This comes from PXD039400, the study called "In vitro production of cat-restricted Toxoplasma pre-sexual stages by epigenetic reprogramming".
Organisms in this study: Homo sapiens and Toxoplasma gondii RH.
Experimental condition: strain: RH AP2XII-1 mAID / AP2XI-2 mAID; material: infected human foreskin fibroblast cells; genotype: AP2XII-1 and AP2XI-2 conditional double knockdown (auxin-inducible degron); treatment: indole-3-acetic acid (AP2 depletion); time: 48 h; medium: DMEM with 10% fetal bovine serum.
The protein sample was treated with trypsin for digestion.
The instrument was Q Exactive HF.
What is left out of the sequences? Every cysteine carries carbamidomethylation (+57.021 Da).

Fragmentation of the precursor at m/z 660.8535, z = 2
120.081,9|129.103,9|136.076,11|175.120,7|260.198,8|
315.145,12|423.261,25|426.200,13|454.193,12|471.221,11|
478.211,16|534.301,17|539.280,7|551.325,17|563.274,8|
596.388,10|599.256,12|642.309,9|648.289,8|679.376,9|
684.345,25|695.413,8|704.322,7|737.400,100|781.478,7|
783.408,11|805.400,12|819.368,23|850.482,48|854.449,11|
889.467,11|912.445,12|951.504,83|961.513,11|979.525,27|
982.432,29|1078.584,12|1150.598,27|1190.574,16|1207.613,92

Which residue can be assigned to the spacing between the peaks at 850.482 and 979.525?
The residue mass of glutamate (E) is 129.043, which matches the gap of 129.043.

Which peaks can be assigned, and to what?
260.198,y2 +LK
423.261,y3 +Y
551.325,y4 +Q
737.400,y5 +W
850.482,y6 +I
979.525,y7 +E
1150.598,y9 +GN
1207.613,y10 +G
471.221,b5
129.103,y1-H2O
961.513,y7-H2O
454.193,b5-NH3
315.145,int. WQ
478.211,int. WQY
136.076,immonium Y

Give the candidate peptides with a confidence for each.
LGGNEIWQYLK [99%]

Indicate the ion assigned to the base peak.
The signal at m/z 737.400 is annotated y5: the last 5 residues (WQYLK), charge 1+.